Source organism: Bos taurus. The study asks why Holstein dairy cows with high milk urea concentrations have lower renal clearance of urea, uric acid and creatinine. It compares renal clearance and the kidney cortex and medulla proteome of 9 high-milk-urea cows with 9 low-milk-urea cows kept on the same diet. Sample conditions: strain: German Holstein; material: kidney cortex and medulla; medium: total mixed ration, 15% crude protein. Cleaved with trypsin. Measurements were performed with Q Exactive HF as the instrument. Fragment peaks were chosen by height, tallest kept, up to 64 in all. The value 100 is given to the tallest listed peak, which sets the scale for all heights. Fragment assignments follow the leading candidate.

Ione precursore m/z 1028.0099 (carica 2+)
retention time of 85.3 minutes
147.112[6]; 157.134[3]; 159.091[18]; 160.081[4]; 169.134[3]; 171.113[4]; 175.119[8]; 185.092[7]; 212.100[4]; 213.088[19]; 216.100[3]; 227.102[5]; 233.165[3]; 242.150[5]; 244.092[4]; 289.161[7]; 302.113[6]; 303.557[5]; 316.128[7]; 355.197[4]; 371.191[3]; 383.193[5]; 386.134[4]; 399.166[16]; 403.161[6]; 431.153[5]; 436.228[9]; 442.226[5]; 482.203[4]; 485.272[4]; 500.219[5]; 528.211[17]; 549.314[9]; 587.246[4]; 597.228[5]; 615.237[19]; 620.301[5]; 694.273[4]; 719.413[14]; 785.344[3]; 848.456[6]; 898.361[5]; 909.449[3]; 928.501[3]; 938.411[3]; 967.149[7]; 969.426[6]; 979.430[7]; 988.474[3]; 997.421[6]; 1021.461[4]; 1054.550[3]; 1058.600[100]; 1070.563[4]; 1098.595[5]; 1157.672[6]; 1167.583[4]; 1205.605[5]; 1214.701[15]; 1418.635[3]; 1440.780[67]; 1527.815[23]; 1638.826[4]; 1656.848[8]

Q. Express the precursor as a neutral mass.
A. Applying (m/z − 1.00728) × 2 yields 2054.005 Da.

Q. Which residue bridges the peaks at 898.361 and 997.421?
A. Delta = 99.060; match: valine (V) (residue mass 99.068).

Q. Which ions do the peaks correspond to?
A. 175.119 = y1 +R, 289.161 = y3 +GG, 436.228 = y4 +F, 549.314 = y5 +I, 719.413 = y7 +GI, 848.456 = y8 +E, 1058.600 = y10 +PI, 1157.672 = y11 +V, 1214.701 = y12 +G, 1440.780 = y14 +PE, 1527.815 = y15 +S, 1656.848 = y16 +E, 213.088 = b2 +PD, 399.166 = b3 +W, 528.211 = b4 +E, 615.237 = b5 +S, 898.361 = b8 +PEG, 997.421 = b9 +V, 1638.826 = y16-H2O, 597.228 = b5-H2O, 694.273 = b6-H2O, 979.430 = b9-H2O, 185.092 = a2, 587.246 = a5, 969.426 = a9, 171.113 = internal-GI, 227.102 = internal-PE, 302.113 = internal-DW, 316.128 = internal-WE, 383.193 = internal-PEGV, 403.161 = internal-WES, 431.153 = internal-DWE, 159.091 = immonium W

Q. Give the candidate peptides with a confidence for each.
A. PDWESPEGVPIEGIIFGGR (0.99)

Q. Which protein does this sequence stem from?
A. Phosphoenolpyruvate carboxykinase, cytosolic [GTP] (PCK1, Q8HYZ4), residues 418 to 436.

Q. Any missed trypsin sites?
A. Count: 0.